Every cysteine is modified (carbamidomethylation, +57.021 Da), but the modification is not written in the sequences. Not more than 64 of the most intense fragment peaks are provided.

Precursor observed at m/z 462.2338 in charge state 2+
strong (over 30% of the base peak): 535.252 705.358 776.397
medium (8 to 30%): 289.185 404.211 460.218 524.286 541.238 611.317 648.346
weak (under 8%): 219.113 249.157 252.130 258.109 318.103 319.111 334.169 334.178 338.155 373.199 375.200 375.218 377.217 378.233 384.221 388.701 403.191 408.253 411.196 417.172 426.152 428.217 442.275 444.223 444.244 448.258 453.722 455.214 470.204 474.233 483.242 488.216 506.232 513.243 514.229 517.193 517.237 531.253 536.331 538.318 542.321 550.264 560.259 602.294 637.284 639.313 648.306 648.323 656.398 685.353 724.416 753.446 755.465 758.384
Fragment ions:
b2	219.11
internal DAA	258.11
y3	289.19
y8^2	388.70
y4	404.21
precursor-17^2	453.72
y5-18	517.24
y5	535.25
y6	648.35
y7	705.36
y8-18	758.38
y8	776.40
Leading candidate: FAGLMDAAK, probability 0.99
Mods: none; Chemical formula: C41H66N10O12S; Calculated mass: 922.4582 Da; Mass error: -5.6 ppm; Explained intensity: 55%; Bonds covered: 6 of 8; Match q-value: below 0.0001

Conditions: Sample: Caulobacter vibrioides NA1000. Conditions of this sample: strain: NA1000; medium: PYE. The enzyme used for digestion was trypsin. The instrument in this experiment was timsTOF Pro.